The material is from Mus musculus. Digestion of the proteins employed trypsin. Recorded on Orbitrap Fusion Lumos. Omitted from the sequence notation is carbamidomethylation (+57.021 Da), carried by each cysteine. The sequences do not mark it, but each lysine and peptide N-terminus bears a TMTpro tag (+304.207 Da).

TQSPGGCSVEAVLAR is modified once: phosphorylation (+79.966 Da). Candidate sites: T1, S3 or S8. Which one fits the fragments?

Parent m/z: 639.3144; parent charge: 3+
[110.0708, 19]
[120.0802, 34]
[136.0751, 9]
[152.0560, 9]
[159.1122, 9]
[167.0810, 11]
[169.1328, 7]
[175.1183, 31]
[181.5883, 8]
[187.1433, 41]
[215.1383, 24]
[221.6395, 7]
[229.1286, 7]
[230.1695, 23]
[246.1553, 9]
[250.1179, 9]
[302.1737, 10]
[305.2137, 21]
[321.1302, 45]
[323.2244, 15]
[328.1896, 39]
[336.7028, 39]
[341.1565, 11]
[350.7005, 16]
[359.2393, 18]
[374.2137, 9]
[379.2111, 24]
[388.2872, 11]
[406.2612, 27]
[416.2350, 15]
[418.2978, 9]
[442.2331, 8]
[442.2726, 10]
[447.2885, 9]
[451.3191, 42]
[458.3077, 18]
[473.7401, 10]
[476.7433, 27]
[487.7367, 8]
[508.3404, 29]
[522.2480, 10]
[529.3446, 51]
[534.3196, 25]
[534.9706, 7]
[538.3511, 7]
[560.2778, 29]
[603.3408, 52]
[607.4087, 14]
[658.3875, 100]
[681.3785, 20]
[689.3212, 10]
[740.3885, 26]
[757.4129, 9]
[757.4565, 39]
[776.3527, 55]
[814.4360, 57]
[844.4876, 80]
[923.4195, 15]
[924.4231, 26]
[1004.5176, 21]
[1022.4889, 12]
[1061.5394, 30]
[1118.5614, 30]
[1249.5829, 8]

The modification is placed on S3, which gives TQS[Phospho]PGGCSVEAVLAR. When tested against b(1) at 406.2612 and b(2) at 534.3196, the placement at S3 holds and the placement at T1 does not. The signal assigned to y(8) at 844.4876, y(10) at 1061.5394 and y(11) at 1118.5614 is compatible with S3 and not with S8.

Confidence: confident
What each peak is: 175.1183: y(1); 229.1286: y(2)-NH3; 246.1553: y(2); 305.2137: intact tag; 359.2393: y(3); 406.2612: b(1); 458.3077: y(4); 529.3446: y(5); 534.3196: b(2); 603.3408: b(3)-H3PO4; 658.3875: y(6); 757.4129: b(5)-H3PO4; 757.4565: y(7); 814.4360: b(6)-H3PO4; 844.4876: y(8); 1004.5176: y(9); 1061.5394: y(10); 1118.5614: y(11)